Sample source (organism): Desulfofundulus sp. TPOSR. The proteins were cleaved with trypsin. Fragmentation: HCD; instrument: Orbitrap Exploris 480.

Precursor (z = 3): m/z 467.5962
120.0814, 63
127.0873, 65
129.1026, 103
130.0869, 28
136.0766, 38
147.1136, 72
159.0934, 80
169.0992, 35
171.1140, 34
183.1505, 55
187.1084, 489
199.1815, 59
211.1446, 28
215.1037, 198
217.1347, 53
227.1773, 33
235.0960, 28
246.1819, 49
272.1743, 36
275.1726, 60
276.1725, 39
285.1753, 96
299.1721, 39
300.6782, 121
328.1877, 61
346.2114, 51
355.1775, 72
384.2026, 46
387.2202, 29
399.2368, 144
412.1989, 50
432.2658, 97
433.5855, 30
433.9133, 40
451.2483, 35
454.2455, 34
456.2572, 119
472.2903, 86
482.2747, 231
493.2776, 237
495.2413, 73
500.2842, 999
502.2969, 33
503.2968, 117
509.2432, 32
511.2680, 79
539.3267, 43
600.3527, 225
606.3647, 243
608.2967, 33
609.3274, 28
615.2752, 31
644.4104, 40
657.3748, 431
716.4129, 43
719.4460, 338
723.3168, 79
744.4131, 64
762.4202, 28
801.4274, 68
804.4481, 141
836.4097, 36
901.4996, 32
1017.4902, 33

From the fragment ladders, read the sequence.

The precursor m/z of 467.5962 at charge 3+ translates to a neutral mass of 1399.767 Da.

y ions: C-terminus first, starting mass water plus a proton (19.018):
y1 147.1136: +128.0958 = K
y2 246.1819: +99.0683 = V
y3 432.2658: +186.0839 = W
y4 503.2968: +71.0310 = A
y5 600.3527: +97.0559 = P
y6 657.3748: +57.0221 = G
y7 804.4481: +147.0733 = F
y8 901.4996: +97.0515 = P
What remains between the final y ion and the whole peptide (MH+)? 499.27 = residues left unassigned

b-ion ladder, read starting at the N-terminus, from a single proton (1.007):
b? 399.2368: +398.2295 = residues left unassigned
b? 500.2842: +101.0474 = T
b? 744.4131: +244.1289 = maybe F + P, or L/I + M; order not shown
b? 801.4274: +57.0143 = G

Putting the steps together: <gap 398.2295>TPFGPAWVK. This is not a full sequence.

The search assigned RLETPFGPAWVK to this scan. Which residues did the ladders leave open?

RLE accounts for the 398.2295 gap (calc. 398.228).
The whole peptide comes to 1399.761 Da, against 1399.767 measured.

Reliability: 99%
Assignments: 500.2842 b4 | 657.3748 y6 | 482.2747 b4-H2O | 600.3527 y5 | 399.2368 b3 | 804.4481 y7 | 300.6782 y5^2 | 503.2968 y4 | 129.1026 y1-H2O | 432.2658 y3 | 472.2903 a4 | 159.0934 imm. W | 147.1136 y1 | 355.1775 internal-PAW | 801.4274 b7 | 127.0873 b2-NH3^2 | 744.4131 b6 | 120.0814 imm. F | 412.1989 internal-GPAW | 246.1819 y2 | 716.4129 a6 | 299.1721 b5^2 | 451.2483 y8^2 | 169.0992 internal-PA | 454.2455 internal-PAWV | 901.4996 y8 | 130.0869 y1-NH3
Likely co-fragmented peptide: DVLIFAGAK [z=2] - 215.1037 b2 | 275.1726 y3 | 328.1877 b3 | 346.2114 y4 | 493.2776 y5 | 606.3647 y6 | 719.4460 y7